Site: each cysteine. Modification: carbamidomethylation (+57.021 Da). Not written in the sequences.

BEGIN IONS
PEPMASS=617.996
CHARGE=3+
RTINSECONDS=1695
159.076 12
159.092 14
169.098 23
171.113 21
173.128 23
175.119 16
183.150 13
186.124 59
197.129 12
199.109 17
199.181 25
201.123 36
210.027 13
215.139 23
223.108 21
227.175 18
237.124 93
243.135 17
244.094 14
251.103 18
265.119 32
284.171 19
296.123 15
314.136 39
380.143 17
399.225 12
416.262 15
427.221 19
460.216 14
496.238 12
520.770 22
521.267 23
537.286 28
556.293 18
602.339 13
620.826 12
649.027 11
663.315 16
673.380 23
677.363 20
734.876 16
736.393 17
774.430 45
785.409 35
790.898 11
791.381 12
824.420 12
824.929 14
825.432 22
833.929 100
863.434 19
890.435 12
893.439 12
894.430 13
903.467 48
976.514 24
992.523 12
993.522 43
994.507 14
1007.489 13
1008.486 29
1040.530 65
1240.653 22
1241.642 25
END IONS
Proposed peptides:
1. GKPTDLSIHETAWGLAR - 0.99
Mods: none
Chemical formula: C82H130N24O25
Calculated mass: 1850.9639 Da
Bonds covered: 12 of 16
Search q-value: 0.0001
Precursor neutral mass: 1850.966 Da
Annotated peaks:
m/z 159.092: imm(W)
m/z 169.098: b2-NH3
m/z 175.119: y1
m/z 186.124: b2
m/z 296.123: internal PTD-H2O
m/z 314.136: internal PTD
m/z 416.262: y4
m/z 427.221: internal PTDL
m/z 520.770: y9^2+
m/z 521.267: y9^2+ isotope
m/z 556.293: y15^3+
m/z 602.339: y5
m/z 620.826: y11^2+
m/z 673.380: y6
m/z 677.363: y12^2+
m/z 734.876: y13^2+
m/z 774.430: y7
m/z 785.409: y14^2+
m/z 824.929: y15-H2O^2+
m/z 825.432: y15-NH3^2+
m/z 833.929: y15^2+
m/z 903.467: y8
m/z 1040.530: y9
m/z 1240.653: y11

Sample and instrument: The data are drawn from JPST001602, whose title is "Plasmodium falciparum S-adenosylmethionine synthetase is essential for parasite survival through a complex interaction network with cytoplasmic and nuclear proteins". The sample: organism: Plasmodium falciparum; strain: NF54; extract: streptavidin pull-down of biotinylated proteins; method: nanoLC-MS/MS Orbitrap Exploris 480 DDA positive mode. Protein cleavage by trypsin. Method used for fragmentation: HCD.